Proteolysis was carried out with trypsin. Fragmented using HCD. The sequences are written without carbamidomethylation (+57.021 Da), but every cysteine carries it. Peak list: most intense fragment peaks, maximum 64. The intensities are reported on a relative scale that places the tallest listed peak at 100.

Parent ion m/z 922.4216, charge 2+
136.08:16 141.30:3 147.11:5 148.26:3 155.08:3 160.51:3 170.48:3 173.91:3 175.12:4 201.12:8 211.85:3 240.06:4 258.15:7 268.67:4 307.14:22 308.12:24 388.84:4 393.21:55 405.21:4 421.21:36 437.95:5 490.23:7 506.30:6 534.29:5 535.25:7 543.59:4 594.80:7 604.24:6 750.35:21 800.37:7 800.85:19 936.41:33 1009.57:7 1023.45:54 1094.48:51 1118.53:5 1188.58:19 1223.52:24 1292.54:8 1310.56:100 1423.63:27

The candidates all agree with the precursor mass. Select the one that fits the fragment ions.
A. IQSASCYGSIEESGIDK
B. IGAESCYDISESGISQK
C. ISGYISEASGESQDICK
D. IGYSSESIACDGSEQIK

Best fit: C

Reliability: 0.99
Matched peaks: {"Imm-Y": 136.08, "y1+": 147.11, "b2+": 201.12, "b3+": 258.15, "y2+": 307.14, "internal-SGY": 308.12, "a4+": 393.21, "b4+": 421.21, "a5+": 506.30, "b5+": 534.29, "y4+": 535.25, "b7+": 750.35, "y8+": 936.41, "y9+": 1023.45, "b11+": 1094.48, "y11+": 1223.52, "y12-H2O+": 1292.54, "y12+": 1310.56, "y13+": 1423.63}